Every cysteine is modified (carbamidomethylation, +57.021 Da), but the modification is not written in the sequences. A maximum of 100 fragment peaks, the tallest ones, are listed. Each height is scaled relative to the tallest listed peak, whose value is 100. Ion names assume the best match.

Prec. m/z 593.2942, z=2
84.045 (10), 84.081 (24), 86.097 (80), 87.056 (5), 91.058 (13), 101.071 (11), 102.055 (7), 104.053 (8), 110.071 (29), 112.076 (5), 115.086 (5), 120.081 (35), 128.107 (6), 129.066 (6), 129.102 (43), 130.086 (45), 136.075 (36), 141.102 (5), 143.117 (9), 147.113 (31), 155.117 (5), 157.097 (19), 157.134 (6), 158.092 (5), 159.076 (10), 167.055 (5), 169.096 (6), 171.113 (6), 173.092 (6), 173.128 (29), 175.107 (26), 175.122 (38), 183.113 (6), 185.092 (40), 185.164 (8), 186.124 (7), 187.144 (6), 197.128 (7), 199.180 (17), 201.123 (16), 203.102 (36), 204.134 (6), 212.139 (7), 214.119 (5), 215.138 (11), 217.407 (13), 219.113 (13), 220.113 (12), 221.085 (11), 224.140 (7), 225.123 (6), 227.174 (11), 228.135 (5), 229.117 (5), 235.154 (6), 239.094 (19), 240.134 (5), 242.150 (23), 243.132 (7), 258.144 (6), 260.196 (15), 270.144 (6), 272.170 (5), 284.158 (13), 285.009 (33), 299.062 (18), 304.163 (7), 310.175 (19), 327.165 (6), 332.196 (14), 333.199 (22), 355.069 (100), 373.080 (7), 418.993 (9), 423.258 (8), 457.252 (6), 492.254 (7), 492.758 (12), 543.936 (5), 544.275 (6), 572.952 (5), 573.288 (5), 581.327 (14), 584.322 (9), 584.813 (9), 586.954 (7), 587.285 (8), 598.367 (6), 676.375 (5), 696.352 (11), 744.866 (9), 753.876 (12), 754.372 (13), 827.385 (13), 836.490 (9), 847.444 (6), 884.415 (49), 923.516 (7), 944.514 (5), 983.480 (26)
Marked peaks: 147.11: y1 +K, 310.18: y2 +Y, 423.26: y3 +L, 581.33: y5 +GT, 696.35: y6 +D, 827.39: y7 +M, 884.42: y8 +G, 983.48: y9 +V, 203.10: b2 +TT, 129.10: y1-H2O, 130.09: y1-NH3, 185.09: b2-H2O, 284.16: b3-H2O, 175.11: a2, 240.13: int TVG-H2O, 258.14: int TVG, 84.08: Imm-K-NH3, 86.10: Imm-L/I, 104.05: Imm-M, 136.08: Imm-Y
Peptide call: TTVGMDGTLYK
Match confidence: very strong, 99%
Runners-up: none
Formula: C51H84N12O18S
Intensity explained: 37%
Protein match: Hexokinase HKDC1 (Hkdc1, Q91W97)
Position in protein: 408-418
Protein's organism: Mus musculus
Neutral mass: 1184.574 Da

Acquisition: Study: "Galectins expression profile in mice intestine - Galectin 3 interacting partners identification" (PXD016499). Species: Mus musculus. Recorded for this sample: strain: C57BL/6; material: jejunum enterocytes. Digestion of the proteins employed trypsin. Fragmentation by HCD.